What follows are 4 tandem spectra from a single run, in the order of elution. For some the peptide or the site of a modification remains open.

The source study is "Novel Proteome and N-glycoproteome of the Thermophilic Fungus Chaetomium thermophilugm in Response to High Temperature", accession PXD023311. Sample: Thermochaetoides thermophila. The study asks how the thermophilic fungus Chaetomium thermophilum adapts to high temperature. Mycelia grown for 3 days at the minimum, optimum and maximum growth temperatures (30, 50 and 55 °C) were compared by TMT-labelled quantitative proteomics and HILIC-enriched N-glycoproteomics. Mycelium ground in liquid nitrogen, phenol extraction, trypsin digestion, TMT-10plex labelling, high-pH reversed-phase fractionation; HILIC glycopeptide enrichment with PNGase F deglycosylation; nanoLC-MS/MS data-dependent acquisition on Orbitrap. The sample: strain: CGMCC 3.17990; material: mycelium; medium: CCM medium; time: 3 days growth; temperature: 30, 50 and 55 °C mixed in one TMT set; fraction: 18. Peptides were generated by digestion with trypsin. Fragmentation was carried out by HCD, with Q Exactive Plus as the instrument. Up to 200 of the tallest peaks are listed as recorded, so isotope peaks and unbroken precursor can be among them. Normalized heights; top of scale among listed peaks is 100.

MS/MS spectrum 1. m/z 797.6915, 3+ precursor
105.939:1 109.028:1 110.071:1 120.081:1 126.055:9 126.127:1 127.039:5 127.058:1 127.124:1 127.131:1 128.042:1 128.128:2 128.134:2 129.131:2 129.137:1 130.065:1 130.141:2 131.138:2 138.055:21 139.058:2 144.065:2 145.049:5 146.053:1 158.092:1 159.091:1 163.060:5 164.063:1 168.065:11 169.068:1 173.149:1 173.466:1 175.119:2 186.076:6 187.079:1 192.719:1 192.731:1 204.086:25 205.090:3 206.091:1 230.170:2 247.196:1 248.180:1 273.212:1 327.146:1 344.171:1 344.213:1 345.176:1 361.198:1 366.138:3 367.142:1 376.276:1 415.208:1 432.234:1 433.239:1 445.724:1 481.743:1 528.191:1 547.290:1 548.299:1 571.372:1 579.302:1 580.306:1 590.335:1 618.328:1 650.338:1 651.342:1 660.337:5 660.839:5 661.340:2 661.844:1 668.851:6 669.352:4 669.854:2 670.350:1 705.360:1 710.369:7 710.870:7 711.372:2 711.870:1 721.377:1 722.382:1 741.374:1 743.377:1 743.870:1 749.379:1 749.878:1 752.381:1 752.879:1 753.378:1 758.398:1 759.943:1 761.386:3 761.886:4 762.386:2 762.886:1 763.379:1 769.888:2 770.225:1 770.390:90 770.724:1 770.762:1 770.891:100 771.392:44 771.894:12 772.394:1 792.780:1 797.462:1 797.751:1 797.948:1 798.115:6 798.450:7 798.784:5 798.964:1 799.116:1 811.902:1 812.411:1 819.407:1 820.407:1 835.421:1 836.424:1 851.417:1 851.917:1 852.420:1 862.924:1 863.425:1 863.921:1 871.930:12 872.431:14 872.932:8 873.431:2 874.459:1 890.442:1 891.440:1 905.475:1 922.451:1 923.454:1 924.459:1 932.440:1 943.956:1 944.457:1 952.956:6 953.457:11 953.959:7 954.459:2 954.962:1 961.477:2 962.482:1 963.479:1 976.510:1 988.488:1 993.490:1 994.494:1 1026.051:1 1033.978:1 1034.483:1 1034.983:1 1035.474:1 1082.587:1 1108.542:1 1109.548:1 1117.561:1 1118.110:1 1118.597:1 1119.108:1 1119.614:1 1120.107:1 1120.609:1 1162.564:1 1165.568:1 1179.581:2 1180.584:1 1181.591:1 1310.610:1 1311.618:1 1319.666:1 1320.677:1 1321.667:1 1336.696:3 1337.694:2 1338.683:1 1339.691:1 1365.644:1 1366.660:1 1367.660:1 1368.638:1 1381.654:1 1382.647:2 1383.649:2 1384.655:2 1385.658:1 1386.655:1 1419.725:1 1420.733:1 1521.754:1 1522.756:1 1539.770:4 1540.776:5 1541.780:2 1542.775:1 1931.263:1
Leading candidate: [TMT6plex]-N[Glycan:HexNAc2Hex4]ASNAAFAWR
Confidence in the match: highly likely
From protein: Putative FAD binding protein (CTHT_0046740, G0S9Q6) | Organism: Chaetomium thermophilum
Fragment annotation: reporter at 126.127, reporter at 127.124, reporter at 127.131, reporter at 128.128, reporter at 128.134, reporter at 129.131, reporter at 129.137, reporter at 130.141, reporter at 131.138, ox HexNAc fragment at 138.055, ox HexNAc fragment M+1 at 139.058, ox HexNAc fragment at 144.065, ox HexNAc-2H2O at 168.065, ox HexNAc-2H2O M+1 at 169.068, y1 at 175.119, ox HexNAc-H2O at 186.076, ox HexNAc-H2O M+1 at 187.079, ox HexNAc at 204.086, ox HexNAc M+1 at 205.090, ox HexNAc M+2 at 206.091, tag ion at 230.170, y2-NH3 at 344.171, y2-NH3 M+1 at 345.176, ox HexHexNAc at 366.138, ox HexHexNAc M+1 at 367.142, Y0++ at 668.851, Y0++ M+1 at 669.352, Y0++ M+2 at 669.854, Y0++ M+3 at 670.350, Y1++ at 770.390, Y1++ M+1 at 770.891, Y1++ M+2 at 771.392, Y1++ M+3 at 771.894, Y2++ at 871.930, Y2++ M+1 at 872.431, Y2++ M+2 at 872.932, Y2++ M+3 at 873.431, y8 at 922.451, y8 M+1 at 923.454, y8 M+2 at 924.459, Y3++ at 952.956, Y3++ M+1 at 953.457, Y3++ M+2 at 953.959, Y3++ M+3 at 954.459, y9 at 993.490, y9 M+1 at 994.494, Y4++ at 1033.978, Y4++ M+1 at 1034.483, Y4++ M+2 at 1034.983, Y0 at 1336.696, Y0 M+1 at 1337.694, Y1 at 1539.770, Y1 M+1 at 1540.776, Y1 M+2 at 1541.780, Y1 M+3 at 1542.775

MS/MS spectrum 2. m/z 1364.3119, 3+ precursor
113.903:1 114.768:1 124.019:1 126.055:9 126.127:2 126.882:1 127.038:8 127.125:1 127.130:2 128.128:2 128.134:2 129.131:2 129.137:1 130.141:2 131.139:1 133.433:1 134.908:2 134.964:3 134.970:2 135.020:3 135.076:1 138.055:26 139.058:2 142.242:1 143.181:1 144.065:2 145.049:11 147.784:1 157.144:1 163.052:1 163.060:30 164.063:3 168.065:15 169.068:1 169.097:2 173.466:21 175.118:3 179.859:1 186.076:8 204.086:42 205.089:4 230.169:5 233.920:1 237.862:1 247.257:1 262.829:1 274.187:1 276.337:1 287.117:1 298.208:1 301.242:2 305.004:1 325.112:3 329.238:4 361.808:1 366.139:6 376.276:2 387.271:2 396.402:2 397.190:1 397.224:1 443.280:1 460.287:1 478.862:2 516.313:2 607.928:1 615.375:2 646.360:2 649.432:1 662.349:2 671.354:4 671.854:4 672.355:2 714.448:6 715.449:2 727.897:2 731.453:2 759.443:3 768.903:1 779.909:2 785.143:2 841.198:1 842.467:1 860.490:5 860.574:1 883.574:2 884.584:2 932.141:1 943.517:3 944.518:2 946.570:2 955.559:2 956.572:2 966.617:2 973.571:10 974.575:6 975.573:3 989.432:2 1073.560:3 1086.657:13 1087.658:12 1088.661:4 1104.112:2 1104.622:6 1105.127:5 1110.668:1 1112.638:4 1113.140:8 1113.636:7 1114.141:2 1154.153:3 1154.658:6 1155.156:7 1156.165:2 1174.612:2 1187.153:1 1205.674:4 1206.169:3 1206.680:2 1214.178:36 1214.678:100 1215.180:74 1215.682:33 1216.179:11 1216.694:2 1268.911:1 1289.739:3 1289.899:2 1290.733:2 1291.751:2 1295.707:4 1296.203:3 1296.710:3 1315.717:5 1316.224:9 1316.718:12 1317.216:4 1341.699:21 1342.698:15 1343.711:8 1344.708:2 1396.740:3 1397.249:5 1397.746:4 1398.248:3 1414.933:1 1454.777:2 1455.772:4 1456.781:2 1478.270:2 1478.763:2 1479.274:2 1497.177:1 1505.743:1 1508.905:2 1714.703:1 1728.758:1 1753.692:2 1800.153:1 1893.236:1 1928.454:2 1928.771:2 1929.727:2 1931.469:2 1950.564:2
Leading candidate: [TMT6plex]-VN[Glycan:HexNAc2Hex9]ITILPATENDVVEIVR picked at isotope +2
Confidence in the match: highly likely
From protein: Putative FAD binding protein (CTHT_0046740, G0S9Q6) | Organism: Chaetomium thermophilum
Fragment annotation: reporter at 126.127, reporter at 127.125, reporter at 127.130, reporter at 128.128, reporter at 128.134, reporter at 129.131, reporter at 129.137, reporter at 130.141, reporter at 131.139, ox HexNAc fragment at 138.055, ox HexNAc fragment M+1 at 139.058, ox HexNAc fragment at 144.065, ox HexNAc-2H2O at 168.065, ox HexNAc-2H2O M+1 at 169.068, y1 at 175.118, ox HexNAc-H2O at 186.076, ox HexNAc at 204.086, ox HexNAc M+1 at 205.089, tag ion at 230.169, y2 at 274.187, a1 at 301.242, b1 at 329.238, ox HexHexNAc at 366.139, y3 at 387.271, y4 at 516.313, y5 at 615.375, y12-H2O++ at 662.349, y12++ at 671.354, y12++ M+1 at 671.854, y12++ M+2 at 672.355, y6 at 714.448, y6 M+1 at 715.449, y13++ at 727.897, b6 at 883.574, b6 M+1 at 884.584, y8 at 943.517, y8 M+1 at 944.518, Y0++ at 1112.638, Y0++ M+1 at 1113.140, Y0++ M+2 at 1113.636, Y0++ M+3 at 1114.141, Y1++ at 1214.178, Y1++ M+1 at 1214.678, Y1++ M+2 at 1215.180, Y1++ M+3 at 1215.682, Y2++ at 1315.717, Y2++ M+1 at 1316.224, Y2++ M+2 at 1316.718, Y2++ M+3 at 1317.216, y12 at 1341.699, y12 M+1 at 1342.698, y12 M+2 at 1343.711, y12 M+3 at 1344.708, Y3++ at 1396.740, Y3++ M+1 at 1397.249, Y3++ M+2 at 1397.746, Y3++ M+3 at 1398.248, y13 at 1454.777, y13 M+1 at 1455.772, y13 M+2 at 1456.781

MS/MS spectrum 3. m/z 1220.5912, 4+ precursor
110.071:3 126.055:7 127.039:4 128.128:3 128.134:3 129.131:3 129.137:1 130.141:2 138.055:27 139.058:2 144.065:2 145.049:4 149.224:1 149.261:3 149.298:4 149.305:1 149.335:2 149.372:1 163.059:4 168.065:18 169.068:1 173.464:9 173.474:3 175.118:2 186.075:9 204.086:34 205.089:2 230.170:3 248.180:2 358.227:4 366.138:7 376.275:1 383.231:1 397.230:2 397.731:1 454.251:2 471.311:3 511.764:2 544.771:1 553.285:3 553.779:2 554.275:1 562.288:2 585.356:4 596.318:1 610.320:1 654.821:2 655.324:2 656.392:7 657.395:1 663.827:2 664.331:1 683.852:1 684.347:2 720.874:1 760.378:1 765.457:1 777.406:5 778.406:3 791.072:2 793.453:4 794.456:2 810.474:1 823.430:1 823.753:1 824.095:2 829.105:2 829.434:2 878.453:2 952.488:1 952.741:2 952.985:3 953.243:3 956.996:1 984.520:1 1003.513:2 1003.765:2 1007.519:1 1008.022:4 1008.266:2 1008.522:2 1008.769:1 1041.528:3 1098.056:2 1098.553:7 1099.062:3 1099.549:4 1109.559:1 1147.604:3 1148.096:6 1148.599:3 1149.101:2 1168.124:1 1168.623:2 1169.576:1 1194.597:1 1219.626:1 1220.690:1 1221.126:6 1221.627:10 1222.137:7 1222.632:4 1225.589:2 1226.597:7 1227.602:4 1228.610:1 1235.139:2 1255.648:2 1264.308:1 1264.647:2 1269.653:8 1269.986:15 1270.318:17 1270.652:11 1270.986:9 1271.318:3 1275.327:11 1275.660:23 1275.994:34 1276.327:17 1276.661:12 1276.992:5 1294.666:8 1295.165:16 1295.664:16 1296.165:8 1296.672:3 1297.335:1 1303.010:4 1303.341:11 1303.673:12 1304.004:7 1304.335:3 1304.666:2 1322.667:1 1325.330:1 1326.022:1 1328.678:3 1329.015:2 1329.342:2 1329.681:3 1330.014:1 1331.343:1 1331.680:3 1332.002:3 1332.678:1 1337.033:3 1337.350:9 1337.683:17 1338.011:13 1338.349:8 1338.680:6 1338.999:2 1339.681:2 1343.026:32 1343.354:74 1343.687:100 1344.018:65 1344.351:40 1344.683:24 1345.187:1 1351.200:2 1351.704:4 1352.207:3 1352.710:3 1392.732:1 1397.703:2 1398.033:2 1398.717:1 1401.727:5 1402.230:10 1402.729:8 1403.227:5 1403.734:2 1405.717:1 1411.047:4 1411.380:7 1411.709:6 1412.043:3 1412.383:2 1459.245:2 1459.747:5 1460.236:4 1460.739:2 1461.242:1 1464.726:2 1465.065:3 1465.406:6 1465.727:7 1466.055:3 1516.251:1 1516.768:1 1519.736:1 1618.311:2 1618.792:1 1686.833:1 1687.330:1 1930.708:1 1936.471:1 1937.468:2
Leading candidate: [TMT6plex]-QLNAHN[Glycan:HexNAc2Hex4]DTIFFVNNRPFQVIGAGYTPNMFLR picked at isotope +1
Confidence in the match: highly likely
From protein: Hydrolase-like protein (CTHT_0049390, G0SB94) | Organism: Chaetomium thermophilum
Fragment annotation: imm. H at 110.071, reporter at 128.128, reporter at 128.134, reporter at 129.131, reporter at 129.137, reporter at 130.141, ox HexNAc fragment at 138.055, ox HexNAc fragment M+1 at 139.058, ox HexNAc fragment at 144.065, ox HexNAc-2H2O at 168.065, ox HexNAc-2H2O M+1 at 169.068, y1 at 175.118, ox HexNAc-H2O at 186.075, ox HexNAc at 204.086, ox HexNAc M+1 at 205.089, tag ion at 230.170, b1 at 358.227, ox HexHexNAc at 366.138, b5++ at 397.230, b5++ M+1 at 397.731, b6++ at 454.251, b2 at 471.311, b7++ at 511.764, b8-H2O++ at 553.285, b8-NH3++ at 553.779, b8++ at 562.288, b3 at 585.356, b4 at 656.392, b4 M+1 at 657.395, b10-NH3++ at 683.852, y6-NH3 at 760.378, a5 at 765.457, y6 at 777.406, y6 M+1 at 778.406, b5 at 793.453, b5 M+1 at 794.456, b19+++ at 829.105, b19+++ M+1 at 829.434, y7 at 878.453, b15++ at 1007.519, b15++ M+1 at 1008.022, b15++ M+2 at 1008.522, y8 at 1041.528, y19++ at 1098.056, y9 at 1098.553, y9 M+1 at 1099.549, y20++ at 1147.604, y20++ M+1 at 1148.096, y20++ M+2 at 1148.599, y20++ M+3 at 1149.101, y10 at 1169.576, y11 at 1226.597, y11 M+1 at 1227.602, y11 M+2 at 1228.610, Y0+++ at 1275.327, Y0+++ M+1 at 1275.660, Y0+++ M+2 at 1275.994, Y0+++ M+3 at 1276.327, y22++ at 1294.666, y22++ M+1 at 1295.165, y22++ M+2 at 1295.664, y22++ M+3 at 1296.165, Y1+++ at 1343.026, Y1+++ M+1 at 1343.354, Y1+++ M+2 at 1343.687, Y1+++ M+3 at 1344.018, y23++ at 1351.200, y23++ M+1 at 1351.704, y23++ M+2 at 1352.207, y23++ M+3 at 1352.710, y24-H2O++ at 1392.732, y24++ at 1401.727, y24++ M+1 at 1402.230, y24++ M+2 at 1402.729, y24++ M+3 at 1403.227, y25++ at 1459.245, y25++ M+1 at 1459.747, y25++ M+2 at 1460.236, y25++ M+3 at 1460.739, Y3+++ at 1464.726, Y3+++ M+1 at 1465.065, Y3+++ M+2 at 1465.406, b28-NH3++ at 1686.833, b28-NH3++ M+1 at 1687.330

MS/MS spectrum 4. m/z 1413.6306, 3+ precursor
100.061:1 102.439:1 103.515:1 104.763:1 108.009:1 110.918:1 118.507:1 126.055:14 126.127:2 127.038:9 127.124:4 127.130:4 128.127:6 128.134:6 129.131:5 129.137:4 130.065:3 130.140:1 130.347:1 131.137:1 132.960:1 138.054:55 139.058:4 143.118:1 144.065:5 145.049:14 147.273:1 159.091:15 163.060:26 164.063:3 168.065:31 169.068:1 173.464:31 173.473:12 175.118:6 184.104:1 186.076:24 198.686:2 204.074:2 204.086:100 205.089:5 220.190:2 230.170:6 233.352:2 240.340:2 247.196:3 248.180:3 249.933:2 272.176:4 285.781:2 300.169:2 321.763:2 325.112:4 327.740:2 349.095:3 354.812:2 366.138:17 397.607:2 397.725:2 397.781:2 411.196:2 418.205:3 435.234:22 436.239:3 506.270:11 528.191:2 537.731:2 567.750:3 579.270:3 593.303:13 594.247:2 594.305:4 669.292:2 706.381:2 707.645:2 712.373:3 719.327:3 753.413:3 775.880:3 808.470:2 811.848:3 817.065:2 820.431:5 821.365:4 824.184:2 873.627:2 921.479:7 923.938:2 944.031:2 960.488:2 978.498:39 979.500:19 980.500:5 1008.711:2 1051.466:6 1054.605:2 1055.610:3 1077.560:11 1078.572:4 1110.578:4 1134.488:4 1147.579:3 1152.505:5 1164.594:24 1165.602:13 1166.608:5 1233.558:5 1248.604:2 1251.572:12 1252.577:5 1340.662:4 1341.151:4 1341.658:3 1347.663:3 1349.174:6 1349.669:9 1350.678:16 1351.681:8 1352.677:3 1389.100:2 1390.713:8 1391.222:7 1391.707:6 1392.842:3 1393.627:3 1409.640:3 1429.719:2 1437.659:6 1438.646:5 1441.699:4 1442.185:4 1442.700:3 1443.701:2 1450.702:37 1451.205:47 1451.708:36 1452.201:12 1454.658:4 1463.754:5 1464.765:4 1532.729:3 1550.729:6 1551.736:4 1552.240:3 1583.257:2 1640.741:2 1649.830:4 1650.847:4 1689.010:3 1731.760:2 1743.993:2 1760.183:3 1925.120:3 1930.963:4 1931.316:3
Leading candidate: no confident match